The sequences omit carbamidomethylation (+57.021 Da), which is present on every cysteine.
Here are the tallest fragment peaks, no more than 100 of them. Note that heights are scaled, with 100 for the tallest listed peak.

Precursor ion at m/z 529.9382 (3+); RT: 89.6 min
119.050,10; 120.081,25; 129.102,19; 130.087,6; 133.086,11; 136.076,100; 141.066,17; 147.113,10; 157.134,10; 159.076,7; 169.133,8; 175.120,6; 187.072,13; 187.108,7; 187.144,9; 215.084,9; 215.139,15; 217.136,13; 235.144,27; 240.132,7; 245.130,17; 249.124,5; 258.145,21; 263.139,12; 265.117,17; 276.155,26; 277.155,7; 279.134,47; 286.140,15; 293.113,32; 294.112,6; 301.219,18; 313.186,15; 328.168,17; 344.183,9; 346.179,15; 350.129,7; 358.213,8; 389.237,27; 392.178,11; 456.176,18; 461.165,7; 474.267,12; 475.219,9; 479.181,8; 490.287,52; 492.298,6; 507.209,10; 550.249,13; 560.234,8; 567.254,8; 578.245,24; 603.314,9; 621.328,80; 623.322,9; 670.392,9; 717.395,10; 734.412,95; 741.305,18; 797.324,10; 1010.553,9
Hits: {"ADVYEYIIMTLEK": "99%"}
Monoisotopic mass: 1586.7902 Da
Share of listed intensity explained: 73%
Bonds covered: 10 of 12
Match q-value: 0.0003
Protein's organism: Segatella baroniae
Neutral mass: 1586.793 Da
Peaks accounted for: [(136.076, "Y immonium"), (734.412, "y6"), (621.328, "y5"), (490.287, "y4"), (293.113, "int(YE)"), (235.144, "int(VY-CO)"), (389.237, "y3"), (276.155, "y2"), (578.245, "b5"), (258.145, "a3"), (129.102, "y1-H2O"), (456.176, "int(YEY)"), (741.305, "b6"), (265.117, "int(YE-CO)"), (245.130, "int(IM)"), (328.168, "int(IMT-H2O)"), (215.139, "int(TL)"), (286.140, "b3"), (346.179, "int(IMT)"), (217.136, "int(IM-CO)"), (187.072, "b2"), (550.249, "a5"), (263.139, "int(VY)"), (147.113, "y1"), (507.209, "int(DVYE)"), (1010.553, "y8"), (603.314, "y5-H2O"), (344.183, "int(TLE)"), (187.144, "int(TL-CO)"), (475.219, "int(MTLE)"), (560.234, "b5-H2O"), (358.213, "int(IIM)"), (159.076, "a2"), (277.155, "int(YI)"), (130.087, "y1-NH3")]

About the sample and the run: Sample organism: Segatella baroniae B14. Protein extraction, SDS-PAGE, in-gel tryptic digest, STAGE tips; nano-LC (C18, 110 min gradient) on Q Exactive HF-X, label-free quantification with MaxQuant. Sample details: strain: B14; material: cells; medium: M2-B. Proteolytic enzyme: trypsin. These are HCD spectra.